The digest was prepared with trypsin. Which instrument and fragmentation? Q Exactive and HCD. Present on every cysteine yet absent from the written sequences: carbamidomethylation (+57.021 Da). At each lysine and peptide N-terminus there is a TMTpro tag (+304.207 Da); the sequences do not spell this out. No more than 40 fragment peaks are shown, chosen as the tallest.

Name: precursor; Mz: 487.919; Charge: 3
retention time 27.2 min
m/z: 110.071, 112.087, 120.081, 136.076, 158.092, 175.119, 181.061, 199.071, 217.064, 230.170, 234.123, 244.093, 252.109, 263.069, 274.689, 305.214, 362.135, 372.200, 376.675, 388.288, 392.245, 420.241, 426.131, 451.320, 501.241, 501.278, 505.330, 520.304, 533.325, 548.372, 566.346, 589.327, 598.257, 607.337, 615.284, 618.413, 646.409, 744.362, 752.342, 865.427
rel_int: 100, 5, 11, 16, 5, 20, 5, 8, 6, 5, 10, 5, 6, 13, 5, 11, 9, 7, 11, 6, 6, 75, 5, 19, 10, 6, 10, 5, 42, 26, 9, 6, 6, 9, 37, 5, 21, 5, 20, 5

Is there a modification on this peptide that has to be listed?
Yes, report oxidation on M8.

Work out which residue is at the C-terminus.
R, that is, arginine.

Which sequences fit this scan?
1) DIIHNENM[Oxidation]R: 98%

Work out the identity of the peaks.
110.07  imm(H)
112.09  imm(R-NH3)
158.09  y1-NH3
175.12  y1
244.09  internal NE
252.11  internal HN
305.21  intact tag
372.20  y3-CH4SO
420.24  b1
501.24  y4-CH4SO
505.33  a2
533.33  b2
615.28  y5-CH4SO
618.41  a3
646.41  b3
752.34  y6-CH4SO
865.43  y7-CH4SO

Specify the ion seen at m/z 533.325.
m/z 533.325 = b2; the first 2 residues (DI), charge 1+.

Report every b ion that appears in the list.
b1, b2 and b3.